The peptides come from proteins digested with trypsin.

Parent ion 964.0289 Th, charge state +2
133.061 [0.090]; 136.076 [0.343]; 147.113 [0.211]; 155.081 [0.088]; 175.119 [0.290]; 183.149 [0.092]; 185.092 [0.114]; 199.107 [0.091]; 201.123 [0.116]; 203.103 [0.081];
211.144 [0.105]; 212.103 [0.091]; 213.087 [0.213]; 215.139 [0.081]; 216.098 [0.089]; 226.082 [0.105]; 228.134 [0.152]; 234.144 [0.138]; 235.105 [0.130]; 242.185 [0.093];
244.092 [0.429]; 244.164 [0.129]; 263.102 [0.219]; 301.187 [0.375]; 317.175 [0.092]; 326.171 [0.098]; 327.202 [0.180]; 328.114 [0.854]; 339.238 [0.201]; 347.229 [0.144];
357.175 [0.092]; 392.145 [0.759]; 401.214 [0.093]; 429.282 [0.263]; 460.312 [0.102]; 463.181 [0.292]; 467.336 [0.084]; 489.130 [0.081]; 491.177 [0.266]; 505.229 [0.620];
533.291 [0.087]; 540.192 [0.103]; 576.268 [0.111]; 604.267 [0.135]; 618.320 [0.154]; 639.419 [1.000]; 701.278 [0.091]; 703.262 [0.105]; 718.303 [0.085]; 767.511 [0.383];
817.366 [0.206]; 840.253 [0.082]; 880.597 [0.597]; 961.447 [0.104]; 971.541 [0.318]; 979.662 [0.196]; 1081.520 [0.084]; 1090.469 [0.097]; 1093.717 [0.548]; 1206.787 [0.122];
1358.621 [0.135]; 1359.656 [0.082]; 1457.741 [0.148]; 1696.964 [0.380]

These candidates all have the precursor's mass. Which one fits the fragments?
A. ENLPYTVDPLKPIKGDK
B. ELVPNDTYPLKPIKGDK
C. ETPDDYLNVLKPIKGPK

C, that is, ETPDDYLNVLKPIKGPK. Matched fragment ions of the b and y series: 3 for A, 1 for B and 11 for C.

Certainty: 99%
Interpreted peaks: Y immonium 136.076 | y1 147.113 | a2 203.103 | b2-H2O 213.087 | y2 244.164 | y3 301.187 | int. LNV 327.202 | int. PDD 328.114 | int. LKP 339.238 | y4 429.282 | int. KPIK 467.336 | int. PDDY 491.177 | b5-H2O 540.192 | y6 639.419 | b6-H2O 703.262 | int. PDDYLN 718.303 | y7 767.511 | y8 880.597 | y9 979.662 | y10 1093.717 | y11 1206.787 | y15 1696.964